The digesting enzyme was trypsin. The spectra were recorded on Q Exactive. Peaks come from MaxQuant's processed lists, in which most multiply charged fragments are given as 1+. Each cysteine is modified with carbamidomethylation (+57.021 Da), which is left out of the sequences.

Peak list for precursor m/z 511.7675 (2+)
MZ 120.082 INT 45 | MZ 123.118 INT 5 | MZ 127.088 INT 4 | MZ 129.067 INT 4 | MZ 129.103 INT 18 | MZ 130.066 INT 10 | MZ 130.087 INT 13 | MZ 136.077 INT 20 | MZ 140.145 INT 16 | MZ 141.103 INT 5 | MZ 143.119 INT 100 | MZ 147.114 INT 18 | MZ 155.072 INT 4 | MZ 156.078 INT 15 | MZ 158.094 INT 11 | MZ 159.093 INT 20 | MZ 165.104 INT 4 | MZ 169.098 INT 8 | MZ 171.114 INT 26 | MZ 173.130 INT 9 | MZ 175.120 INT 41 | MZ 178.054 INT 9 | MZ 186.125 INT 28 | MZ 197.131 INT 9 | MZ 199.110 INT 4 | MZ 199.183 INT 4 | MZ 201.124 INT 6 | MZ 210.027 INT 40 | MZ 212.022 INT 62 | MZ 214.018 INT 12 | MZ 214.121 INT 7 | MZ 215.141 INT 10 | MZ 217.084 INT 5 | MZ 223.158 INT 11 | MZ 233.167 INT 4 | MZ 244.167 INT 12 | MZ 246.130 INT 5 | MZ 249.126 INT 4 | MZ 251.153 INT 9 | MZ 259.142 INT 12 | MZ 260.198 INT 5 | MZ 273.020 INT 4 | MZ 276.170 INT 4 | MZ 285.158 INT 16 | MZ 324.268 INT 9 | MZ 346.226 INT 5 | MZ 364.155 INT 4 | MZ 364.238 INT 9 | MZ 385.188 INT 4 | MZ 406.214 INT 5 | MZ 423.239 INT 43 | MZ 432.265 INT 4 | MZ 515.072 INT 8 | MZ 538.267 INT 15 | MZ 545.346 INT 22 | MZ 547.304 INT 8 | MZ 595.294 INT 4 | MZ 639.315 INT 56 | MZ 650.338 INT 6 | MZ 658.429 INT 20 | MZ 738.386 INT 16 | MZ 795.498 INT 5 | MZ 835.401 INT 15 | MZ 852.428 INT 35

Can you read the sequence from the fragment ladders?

The neutral mass is 1021.520 Da for the 2+ precursor at m/z 511.7675.

With water plus a proton (19.018) as the starting point, the y ladder from the C-terminus reads:
y1 175.120: +156.102 = R
y2 276.170: +101.050 = T
y3 423.239: +147.069 = F
y4 538.267: +115.028 = D
y5 639.315: +101.048 = T
y6 738.386: +99.071 = V
y7 852.428: +114.042 = N
Delta (MH+ - last y): 170.10 = a gap, perhaps A + V, or G + L/I

We read the b series from the N-terminus, starting from a proton (1.007):
b2 171.114: +170.107 = a gap, perhaps A + V, or G + L/I
b3 285.158: +114.044 = N

These singly charged ions give only part of the sequence: (170.107 Da)NVTDFTR.

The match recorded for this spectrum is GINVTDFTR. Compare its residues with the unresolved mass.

The gap of 170.107 is GI, calculated 170.106.
Peptide mass: 1021.519 Da (calculated).

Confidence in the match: very strong
Annotated peaks:
120.08	Imm-F
143.12	a2
158.09	y1-NH3
171.11	b2
173.13	int VT-CO
175.12	y1
186.13	int NV-CO
201.12	int VT
214.12	int NV
217.08	int TD
249.13	int FT
259.14	y2-NH3
276.17	y2
285.16	b3
364.16	int TDF
406.21	y3-NH3
423.24	y3
538.27	y4
639.32	y5
738.39	y6
835.40	y7-NH3
852.43	y7